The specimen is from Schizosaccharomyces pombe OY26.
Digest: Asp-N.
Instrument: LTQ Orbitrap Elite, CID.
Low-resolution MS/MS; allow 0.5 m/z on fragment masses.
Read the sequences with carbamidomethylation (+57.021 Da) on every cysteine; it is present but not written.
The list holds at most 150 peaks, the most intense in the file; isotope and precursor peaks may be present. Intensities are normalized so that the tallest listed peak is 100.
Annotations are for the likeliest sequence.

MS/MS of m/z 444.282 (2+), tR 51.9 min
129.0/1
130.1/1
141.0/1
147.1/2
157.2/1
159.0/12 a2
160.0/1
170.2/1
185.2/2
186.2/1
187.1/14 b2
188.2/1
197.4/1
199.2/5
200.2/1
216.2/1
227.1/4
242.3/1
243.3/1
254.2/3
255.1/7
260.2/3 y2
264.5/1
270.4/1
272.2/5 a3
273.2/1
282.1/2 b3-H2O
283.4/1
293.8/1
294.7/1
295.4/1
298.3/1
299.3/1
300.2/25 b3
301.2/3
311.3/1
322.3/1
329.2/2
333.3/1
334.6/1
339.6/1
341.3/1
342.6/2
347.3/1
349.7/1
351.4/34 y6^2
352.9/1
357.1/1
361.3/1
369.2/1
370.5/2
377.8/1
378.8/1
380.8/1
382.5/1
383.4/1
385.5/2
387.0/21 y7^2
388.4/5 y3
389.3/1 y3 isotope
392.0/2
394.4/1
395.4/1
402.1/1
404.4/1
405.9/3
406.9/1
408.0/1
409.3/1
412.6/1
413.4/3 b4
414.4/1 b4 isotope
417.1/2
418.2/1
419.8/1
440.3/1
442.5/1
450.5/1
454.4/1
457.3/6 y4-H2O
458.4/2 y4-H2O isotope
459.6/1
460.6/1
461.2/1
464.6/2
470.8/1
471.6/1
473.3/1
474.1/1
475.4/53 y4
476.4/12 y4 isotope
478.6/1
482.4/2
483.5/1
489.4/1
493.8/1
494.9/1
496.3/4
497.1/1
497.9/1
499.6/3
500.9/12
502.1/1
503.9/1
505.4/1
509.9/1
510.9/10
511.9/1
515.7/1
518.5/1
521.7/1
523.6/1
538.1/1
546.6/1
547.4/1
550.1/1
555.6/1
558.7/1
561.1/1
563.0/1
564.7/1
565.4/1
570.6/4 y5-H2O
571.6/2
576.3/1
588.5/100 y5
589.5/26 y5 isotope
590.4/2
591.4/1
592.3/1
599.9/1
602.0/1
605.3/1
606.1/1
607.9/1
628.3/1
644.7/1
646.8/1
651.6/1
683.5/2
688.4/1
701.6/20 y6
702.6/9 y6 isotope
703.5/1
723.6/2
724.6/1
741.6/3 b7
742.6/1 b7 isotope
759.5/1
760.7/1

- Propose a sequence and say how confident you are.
  * DAIISKLK | 99%

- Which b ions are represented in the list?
  b2, b3, b4 and b7.

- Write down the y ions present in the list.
  y2, y3, y4, y5, y6 and y7.

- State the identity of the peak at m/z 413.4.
  m/z 413.4 represents b4, namely the first 4 residues (DAII), charge 1+.

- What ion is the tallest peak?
  The peak at m/z 588.5 belongs to y5, i.e. the last 5 residues (ISKLK), charge 1+.